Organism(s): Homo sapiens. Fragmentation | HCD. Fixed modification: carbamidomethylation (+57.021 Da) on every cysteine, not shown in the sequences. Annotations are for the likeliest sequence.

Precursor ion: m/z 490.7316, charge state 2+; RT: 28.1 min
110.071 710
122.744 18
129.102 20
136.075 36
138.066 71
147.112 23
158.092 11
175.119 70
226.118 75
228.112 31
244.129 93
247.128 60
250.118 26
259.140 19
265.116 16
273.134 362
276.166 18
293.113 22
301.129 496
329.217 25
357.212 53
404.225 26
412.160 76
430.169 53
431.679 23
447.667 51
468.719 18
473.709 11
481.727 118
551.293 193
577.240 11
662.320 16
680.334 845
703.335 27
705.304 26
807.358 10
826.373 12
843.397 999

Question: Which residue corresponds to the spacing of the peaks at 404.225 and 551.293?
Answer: That is a gap of 147.068, so it matches phenylalanine (F) (residue mass 147.068).

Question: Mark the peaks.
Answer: y_1 +R at 175.12, y_2 +T at 276.17, y_3 +Q at 404.23, y_4 +F at 551.29, y_5 +E at 680.33, y_6 +Y at 843.40, b_2 +HY at 301.13, b_3 +E at 430.17, b_4 +F at 577.24, b_5 +Q at 705.30, y_1-NH3 at 158.09, y_2-NH3 at 259.14, y_5-H2O at 662.32, y_6-NH3 at 826.37, b_3-H2O at 412.16, a_2 at 273.13, parent-H2O^2 at 481.73, YE-CO internal at 265.12, YE internal at 293.11, imm(H) at 110.07, imm(Y) at 136.08

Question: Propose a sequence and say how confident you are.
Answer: {"HYEFQTR": "99%"}

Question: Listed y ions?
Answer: y1, y2, y3, y4, y5 and y6.

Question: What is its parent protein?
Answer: C-Jun-amino-terminal kinase-interacting protein 3 (MAPK8IP3, Q9UPT6), residues 128 to 134.

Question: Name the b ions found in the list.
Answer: b2, b3, b4 and b5.